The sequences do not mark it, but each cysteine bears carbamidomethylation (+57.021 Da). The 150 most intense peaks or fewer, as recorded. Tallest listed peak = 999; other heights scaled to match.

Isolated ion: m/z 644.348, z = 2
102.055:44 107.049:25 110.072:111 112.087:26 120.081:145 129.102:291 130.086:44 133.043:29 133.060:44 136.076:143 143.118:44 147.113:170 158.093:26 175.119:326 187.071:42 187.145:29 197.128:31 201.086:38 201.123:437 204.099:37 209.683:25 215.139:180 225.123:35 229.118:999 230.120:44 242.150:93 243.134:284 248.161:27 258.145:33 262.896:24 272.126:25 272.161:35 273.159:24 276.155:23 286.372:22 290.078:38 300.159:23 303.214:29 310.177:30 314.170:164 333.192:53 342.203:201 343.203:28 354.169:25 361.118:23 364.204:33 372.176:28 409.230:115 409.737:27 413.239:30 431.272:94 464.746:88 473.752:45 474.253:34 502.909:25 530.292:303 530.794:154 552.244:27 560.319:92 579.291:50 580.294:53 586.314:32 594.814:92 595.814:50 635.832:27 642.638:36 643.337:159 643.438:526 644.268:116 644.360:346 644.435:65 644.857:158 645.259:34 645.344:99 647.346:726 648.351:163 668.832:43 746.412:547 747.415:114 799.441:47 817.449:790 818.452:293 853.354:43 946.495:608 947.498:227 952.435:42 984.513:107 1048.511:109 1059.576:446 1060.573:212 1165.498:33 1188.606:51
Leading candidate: VELEAVSEQKR (confidence 99%)
Share of listed intensity explained: 67%
Bond coverage: 10 of 10
From protein: Polyamine-modulated factor 1-binding protein 1 (PMFBP1, Q8TBY8)
Protein positions: 334-344
Species: Homo sapiens
Neutral mass: 1286.681 Da
Assignments: immonium E = 102.055, immonium R-NH3 = 112.087, y1-NH3 = 158.093, y1 = 175.119, EA internal = 201.086, a2 = 201.123, EL-CO internal = 215.139, EL-H2O internal = 225.123, b2 = 229.118, b2 isotope = 230.120, EL internal = 243.134, AVS internal = 258.145, y2 = 303.214, LEA internal = 314.170, b3 = 342.203, b3 isotope = 343.203, ELE internal = 372.176, y7++ = 409.230, LEAV internal = 413.239, y3 = 431.272, y8-H2O++ = 464.746, y8++ = 473.752, y8++ isotope = 474.253, y9++ = 530.292, y9++ isotope = 530.794, y4 = 560.319, y10++ = 594.814, precursor-NH3++ = 635.832, y5 = 647.346, y5 isotope = 648.351, y6 = 746.412, y6 isotope = 747.415, y7-H2O = 799.441, y7 = 817.449, y7 isotope = 818.452, y8 = 946.495, y8 isotope = 947.498, y9 = 1059.576, y9 isotope = 1060.573

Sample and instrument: Material from Homo sapiens was analysed. Sample conditions: material: ejaculated spermatozoa. Digested with trypsin. The data were collected using HCD fragmentation.